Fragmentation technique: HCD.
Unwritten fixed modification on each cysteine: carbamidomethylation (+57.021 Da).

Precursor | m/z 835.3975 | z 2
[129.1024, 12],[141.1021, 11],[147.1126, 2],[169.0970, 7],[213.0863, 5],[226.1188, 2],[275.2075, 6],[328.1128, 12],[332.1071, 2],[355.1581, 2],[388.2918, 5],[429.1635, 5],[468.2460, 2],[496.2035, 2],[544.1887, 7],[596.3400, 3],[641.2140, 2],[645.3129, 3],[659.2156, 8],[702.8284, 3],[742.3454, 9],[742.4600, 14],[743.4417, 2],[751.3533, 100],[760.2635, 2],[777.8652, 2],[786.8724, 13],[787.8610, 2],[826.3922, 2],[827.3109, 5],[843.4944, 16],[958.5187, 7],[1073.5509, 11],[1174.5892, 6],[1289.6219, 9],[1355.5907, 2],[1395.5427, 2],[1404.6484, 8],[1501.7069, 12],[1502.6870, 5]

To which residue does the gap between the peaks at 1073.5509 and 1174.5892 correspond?
gap=101.0383; residue=threonine (T); residue mass=101.0477

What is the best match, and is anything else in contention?
PAPDDTDDTPQELKK
Posterior probability: 99%
Lower-ranked matches: none

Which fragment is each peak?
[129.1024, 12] [y1-18],[141.1021, 11] [a2],[147.1126, 2] [y1],[169.0970, 7] [b2],[213.0863, 5] [PD internal],[226.1188, 2] [PQ internal],[275.2075, 6] [y2],[328.1128, 12] [PDD internal],[332.1071, 2] [DDT internal],[355.1581, 2] [PQE internal],[388.2918, 5] [y3],[429.1635, 5] [PDDT internal],[468.2460, 2] [PQEL internal],[496.2035, 2] [b5],[544.1887, 7] [PDDTD internal],[596.3400, 3] [PQELK internal],[641.2140, 2] [?],[645.3129, 3] [y11^2],[659.2156, 8] [PDDTDD internal],[702.8284, 3] [y12^2],[742.3454, 9] [y13-18^2],[742.4600, 14] [?],[743.4417, 2] [?],[751.3533, 100] [y13^2],[760.2635, 2] [?],[777.8652, 2] [y14-18^2],[786.8724, 13] [y14^2],[787.8610, 2] [?],[826.3922, 2] [prec-18^2],[827.3109, 5] [b8],[843.4944, 16] [y7],[958.5187, 7] [y8],[1073.5509, 11] [y9],[1174.5892, 6] [y10],[1289.6219, 9] [y11],[1355.5907, 2] [?],[1395.5427, 2] [?],[1404.6484, 8] [y12],[1501.7069, 12] [y13],[1502.6870, 5] [?]

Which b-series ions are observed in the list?
b2, b5 and b8.

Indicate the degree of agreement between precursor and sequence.
Expected m/z 835.3994; deviation -2.3 ppm.

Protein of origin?
Interactor protein for cytohesin exchange factors 1 (IPCEF1, Q8WWN9), residues 412 to 426 (not unique: other genes encoding it, 1).